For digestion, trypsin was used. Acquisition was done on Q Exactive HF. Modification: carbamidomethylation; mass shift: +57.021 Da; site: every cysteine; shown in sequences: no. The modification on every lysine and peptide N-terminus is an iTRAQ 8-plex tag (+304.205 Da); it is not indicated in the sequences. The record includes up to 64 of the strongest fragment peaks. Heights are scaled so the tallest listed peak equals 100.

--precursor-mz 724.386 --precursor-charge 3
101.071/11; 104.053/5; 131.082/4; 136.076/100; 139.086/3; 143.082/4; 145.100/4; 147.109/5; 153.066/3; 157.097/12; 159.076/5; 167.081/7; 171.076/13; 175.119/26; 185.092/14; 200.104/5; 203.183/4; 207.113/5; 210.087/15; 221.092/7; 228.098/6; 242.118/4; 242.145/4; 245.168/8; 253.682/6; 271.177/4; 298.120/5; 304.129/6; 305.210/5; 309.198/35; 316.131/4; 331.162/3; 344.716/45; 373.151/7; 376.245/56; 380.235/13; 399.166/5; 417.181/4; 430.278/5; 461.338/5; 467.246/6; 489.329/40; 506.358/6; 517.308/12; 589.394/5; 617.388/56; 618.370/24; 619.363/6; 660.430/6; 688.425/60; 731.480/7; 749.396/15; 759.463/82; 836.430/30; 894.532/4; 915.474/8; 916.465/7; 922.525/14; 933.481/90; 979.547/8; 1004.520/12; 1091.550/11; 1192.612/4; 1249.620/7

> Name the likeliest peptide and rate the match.
ALQAAYGTSAPSMTSAALR
Confidence in the match: very strong, 99%

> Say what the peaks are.
101.071: imm(Q); 104.053: imm(M); 131.082: int GT-28; 136.076: imm(Y); 143.082: int AA; 157.097: int PS-28; 159.076: int GT; 167.081: int PS-18; 175.119: y1; 185.092: int PS; 200.104: int QA; 221.092: int YG; 271.177: y2-17; 298.120: int PSM-18; 305.210: tag ion; 316.131: int PSM; 331.162: int TSAA; 376.245: b1; 417.181: int PSMT; 430.278: y4; 461.338: a2; 467.246: y9^2+; 489.329: b2; 517.308: y5; 589.394: a3; 617.388: b3; 660.430: a4; 688.425: b4; 749.396: y7; 759.463: b5; 836.430: y8; 894.532: a6; 915.474: y9-18; 916.465: y9-17; 922.525: b6; 933.481: y9; 979.547: b7; 1004.520: y10; 1091.550: y11; 1192.612: y12; 1249.620: y13

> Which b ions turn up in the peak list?
b1, b2, b3, b4, b5, b6 and b7.

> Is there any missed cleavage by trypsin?
None.

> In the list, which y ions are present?
y1, y4, y5, y7, y8, y9, y10, y11, y12 and y13.